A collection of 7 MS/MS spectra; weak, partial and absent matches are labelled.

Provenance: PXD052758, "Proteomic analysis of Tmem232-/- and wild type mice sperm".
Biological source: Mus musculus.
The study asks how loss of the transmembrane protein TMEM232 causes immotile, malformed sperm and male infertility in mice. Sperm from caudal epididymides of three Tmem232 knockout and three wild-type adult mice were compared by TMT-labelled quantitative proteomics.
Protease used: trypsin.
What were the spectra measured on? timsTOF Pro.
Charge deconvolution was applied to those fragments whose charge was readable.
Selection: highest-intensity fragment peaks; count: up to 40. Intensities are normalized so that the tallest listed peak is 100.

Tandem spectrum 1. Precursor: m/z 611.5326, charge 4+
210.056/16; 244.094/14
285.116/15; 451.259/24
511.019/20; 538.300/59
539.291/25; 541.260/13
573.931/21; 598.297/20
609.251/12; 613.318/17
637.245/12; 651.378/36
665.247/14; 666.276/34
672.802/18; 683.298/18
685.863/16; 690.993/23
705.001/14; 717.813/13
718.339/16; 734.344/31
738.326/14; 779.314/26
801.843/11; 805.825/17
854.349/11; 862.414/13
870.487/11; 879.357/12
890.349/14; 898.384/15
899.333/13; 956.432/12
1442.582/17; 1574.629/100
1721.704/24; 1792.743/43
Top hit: DQSPASHEIATNLGDFAISLYR plus a calcium ion in place of two protons (+37.947 Da), site not determined
Probability correct: 40%
Fragment matches: 1574.629: b15, 538.300: y4, 1792.743: b17, 651.378: y5, 779.314: b15-NH3^2, 451.259: y3, 1721.704: b16, 1442.582: b14-NH3, 705.001: y19^3, 244.094: b2

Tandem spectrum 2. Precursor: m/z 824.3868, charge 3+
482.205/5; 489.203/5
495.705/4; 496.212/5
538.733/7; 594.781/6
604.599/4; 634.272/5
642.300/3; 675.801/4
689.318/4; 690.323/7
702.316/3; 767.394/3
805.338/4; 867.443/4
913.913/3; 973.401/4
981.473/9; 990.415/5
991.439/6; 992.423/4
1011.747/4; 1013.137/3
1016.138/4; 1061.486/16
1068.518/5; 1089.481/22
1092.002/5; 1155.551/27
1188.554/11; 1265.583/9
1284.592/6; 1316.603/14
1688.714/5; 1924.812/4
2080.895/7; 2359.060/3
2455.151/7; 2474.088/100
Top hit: IC(+57.02)C(+57.02)RVN(+0.98)GEVVQSSNTNQMVFK
Probability correct: 85%
Fragment matches: 1155.551: y10, 1089.481: b9, 1061.486: a9, 1316.603: b11, 1188.554: b10, 1265.583: y11-H2O, 981.473: y8, 594.781: b10^2, 990.415: b8, 1688.714: b15-NH3, 1068.518: y9, 867.443: y7, 689.318: b5, 973.401: b8-NH3, 495.705: b8^2, 642.300: y11^2, 702.316: b12^2

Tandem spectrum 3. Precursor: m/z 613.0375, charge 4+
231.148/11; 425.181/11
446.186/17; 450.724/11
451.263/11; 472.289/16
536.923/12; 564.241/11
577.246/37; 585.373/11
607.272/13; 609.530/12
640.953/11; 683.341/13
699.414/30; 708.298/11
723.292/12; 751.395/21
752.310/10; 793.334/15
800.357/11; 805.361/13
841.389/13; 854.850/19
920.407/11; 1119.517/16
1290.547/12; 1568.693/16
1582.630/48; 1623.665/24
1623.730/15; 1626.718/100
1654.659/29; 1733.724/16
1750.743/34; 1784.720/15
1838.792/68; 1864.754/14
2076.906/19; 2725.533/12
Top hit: KFPVLNPATEEVIC(+57.02)HVEEGDK + a calcium ion in place of two protons (+37.947 Da) (site open)
Probability correct: 40%
Fragment matches: 1582.630: y13, 577.246: y5, 699.414: b6, 2076.906: y18, 472.289: b4, 1864.754: y16, 585.373: b5

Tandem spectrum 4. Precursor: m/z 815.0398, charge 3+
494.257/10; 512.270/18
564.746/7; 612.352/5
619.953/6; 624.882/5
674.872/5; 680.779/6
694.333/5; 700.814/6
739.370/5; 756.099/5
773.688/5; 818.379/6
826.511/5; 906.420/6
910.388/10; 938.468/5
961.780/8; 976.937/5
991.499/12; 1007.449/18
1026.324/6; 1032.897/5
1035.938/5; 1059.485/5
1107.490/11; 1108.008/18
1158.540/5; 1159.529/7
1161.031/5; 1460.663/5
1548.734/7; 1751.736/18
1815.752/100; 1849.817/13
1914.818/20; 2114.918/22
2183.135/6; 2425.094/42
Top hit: QTVTVVP(+15.99)GGC(+57.02)FFASDDSFAMIR with a sodium ion in place of a proton (+21.982 Da); the site is not settled
Probability correct: 25%
Could also be: QTVTVVPGGC(+57.02)FFASDDSFAM(+15.99)IR, carrying a sodium ion in place of a proton (+21.982 Da) at an undetermined site, probability 5%
Localization is not certain.
Fragment matches (top candidate): 1815.752: y16, 2114.918: y19, 1914.818: y17, 512.270: b5-NH3, 1007.449: y18^2

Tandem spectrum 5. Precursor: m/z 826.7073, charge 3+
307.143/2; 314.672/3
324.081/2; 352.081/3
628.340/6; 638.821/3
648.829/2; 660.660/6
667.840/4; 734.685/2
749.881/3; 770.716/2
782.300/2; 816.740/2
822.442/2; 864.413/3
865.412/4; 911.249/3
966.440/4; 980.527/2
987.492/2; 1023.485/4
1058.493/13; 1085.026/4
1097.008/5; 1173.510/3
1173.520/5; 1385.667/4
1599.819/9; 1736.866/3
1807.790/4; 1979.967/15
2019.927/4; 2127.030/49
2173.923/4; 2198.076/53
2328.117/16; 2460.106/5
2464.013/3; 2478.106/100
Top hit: C(+47.98)EAFGWHTIIVDGHSVEELC(+57.02)K
Probability correct: 85%
Fragment matches: 2478.106: precursor, 2198.076: y19, 2127.030: y18, 1979.967: y17, 1058.493: y9, 1599.819: y14, 1173.520: y10, 1385.667: y12, 864.413: y7, 1736.866: y15, 749.881: y13^2, 352.081: b3, 307.143: y2

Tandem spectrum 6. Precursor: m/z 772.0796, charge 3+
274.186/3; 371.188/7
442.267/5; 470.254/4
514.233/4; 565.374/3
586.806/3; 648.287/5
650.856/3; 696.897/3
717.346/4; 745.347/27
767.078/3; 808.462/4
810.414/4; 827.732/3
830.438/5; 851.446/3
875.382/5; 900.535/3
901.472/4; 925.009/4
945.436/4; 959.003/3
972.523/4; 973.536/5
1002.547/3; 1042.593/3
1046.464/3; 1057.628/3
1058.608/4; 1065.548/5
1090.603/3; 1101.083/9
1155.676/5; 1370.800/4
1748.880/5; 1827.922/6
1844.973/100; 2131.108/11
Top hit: not identified

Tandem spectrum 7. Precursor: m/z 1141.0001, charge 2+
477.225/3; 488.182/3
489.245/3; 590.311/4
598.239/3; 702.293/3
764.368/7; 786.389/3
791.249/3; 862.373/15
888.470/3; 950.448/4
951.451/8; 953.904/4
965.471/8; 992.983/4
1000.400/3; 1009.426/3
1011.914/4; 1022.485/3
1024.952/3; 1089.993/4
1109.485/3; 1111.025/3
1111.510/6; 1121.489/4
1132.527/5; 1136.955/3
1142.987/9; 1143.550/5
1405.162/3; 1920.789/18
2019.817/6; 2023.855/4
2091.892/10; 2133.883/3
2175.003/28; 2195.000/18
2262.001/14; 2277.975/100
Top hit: AGFVGGQFWSAYM(+15.99)PC(+57.02)DTQNK with an M+1 precursor
Probability correct: 85%
Fragment matches: 862.373: y7, 951.451: b9 M+1, 764.368: b8, 2019.817: b18, 950.448: b9, 1009.426: y8, 489.245: b6, 2133.883: b19